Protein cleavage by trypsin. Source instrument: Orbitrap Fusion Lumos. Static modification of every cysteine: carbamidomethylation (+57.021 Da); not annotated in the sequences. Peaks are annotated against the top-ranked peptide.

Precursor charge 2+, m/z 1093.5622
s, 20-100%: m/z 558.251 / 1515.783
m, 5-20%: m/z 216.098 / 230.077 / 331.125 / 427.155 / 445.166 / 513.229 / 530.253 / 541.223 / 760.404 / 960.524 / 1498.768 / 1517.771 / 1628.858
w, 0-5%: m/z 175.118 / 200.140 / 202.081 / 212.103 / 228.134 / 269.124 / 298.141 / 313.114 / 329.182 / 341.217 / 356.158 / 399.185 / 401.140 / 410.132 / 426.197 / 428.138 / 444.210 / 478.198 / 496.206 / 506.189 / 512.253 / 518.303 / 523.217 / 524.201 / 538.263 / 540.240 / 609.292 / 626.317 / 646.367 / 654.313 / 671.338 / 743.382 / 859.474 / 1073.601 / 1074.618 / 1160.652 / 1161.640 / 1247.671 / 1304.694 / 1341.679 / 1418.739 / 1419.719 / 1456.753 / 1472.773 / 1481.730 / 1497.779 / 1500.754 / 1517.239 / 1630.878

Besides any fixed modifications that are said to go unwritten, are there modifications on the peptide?
No, none to report.

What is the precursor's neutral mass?
M = (m/z − 1.00728) × 2 = 2185.110 Da.

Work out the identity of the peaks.
y1 175.12 | y4 518.30 | y5 646.37 | y6 760.40 | y7 859.47 | y8 960.52 | y9 1073.60 | y10 1160.65 | y11 1247.67 | y12 1304.69 | y13 1418.74 | y14 1515.78 | y15 1628.86 | b2 230.08 | b3 331.13 | b4 445.17 | b5 558.25 | b6 671.34 | y6-NH3 743.38 | y14-H2O 1497.78 | y14-NH3 1498.77 | b3-H2O 313.11 | b4-H2O 427.16 | b4-NH3 428.14 | b5-H2O 540.24 | b5-NH3 541.22 | b6-NH3 654.31 | a2 202.08 | a5 530.25 | internal-NL-CO 200.14 | internal-PN 212.10 | internal-TN 216.10 | internal-NL 228.13 | internal-PNG 269.12 | internal-TNL 329.18 | internal-NLI 341.22 | internal-PNGS 356.16 | internal-DTNL 444.21

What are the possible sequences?
NDTNLIPNGSSITVNQTNKR (prob. 99%)

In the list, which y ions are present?
y1, y4, y5, y6, y7, y8, y9, y10, y11, y12, y13, y14 and y15.

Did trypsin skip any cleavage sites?
1: after K19.

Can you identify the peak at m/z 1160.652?
m/z 1160.652 = y10; the last 10 residues (SITVNQTNKR), charge 1+.

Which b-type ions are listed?
b2, b3, b4, b5 and b6.